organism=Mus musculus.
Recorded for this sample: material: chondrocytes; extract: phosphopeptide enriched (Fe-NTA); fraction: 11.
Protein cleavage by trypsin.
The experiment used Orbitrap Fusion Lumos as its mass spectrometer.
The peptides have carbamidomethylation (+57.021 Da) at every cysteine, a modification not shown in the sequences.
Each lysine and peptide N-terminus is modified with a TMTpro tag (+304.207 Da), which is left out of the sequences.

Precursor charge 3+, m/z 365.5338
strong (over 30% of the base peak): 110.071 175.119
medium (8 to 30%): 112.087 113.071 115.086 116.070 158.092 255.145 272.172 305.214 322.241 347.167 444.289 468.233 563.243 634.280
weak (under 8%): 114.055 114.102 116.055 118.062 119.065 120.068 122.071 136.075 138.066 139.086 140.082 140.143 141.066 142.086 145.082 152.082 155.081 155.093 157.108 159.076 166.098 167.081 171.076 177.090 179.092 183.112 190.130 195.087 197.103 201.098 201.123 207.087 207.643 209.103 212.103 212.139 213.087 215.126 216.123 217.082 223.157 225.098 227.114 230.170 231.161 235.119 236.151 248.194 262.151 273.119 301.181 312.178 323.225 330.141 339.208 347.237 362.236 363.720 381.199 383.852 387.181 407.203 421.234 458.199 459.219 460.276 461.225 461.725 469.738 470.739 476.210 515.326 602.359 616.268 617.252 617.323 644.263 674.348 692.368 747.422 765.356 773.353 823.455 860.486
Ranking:
1. RASEGDR (99%)
PTMs: only the fixed ones | Elemental formula: C37[13C]7H76N14[15N]2O16 | Mass error: -0.5 ppm | Share of listed intensity explained: 39% | Cleavages seen: 5 of 6 | Species: Mus musculus | Neutral mass: 1093.580 Da
Fragment matches:
mz,ion
112.087,imm. R-NH3
157.108,y1-H2O+
158.092,y1-NH3+
175.119,y1+
231.161,b1++
273.119,y2-NH3+
305.214,whole tag
330.141,y3-NH3+
347.167,y3+
458.199,y4-H2O+
476.210,y4+
515.326,b2-NH3+
563.243,y5+
602.359,b3-NH3+
616.268,y6-H2O+
617.252,y6-NH3+
634.280,y6+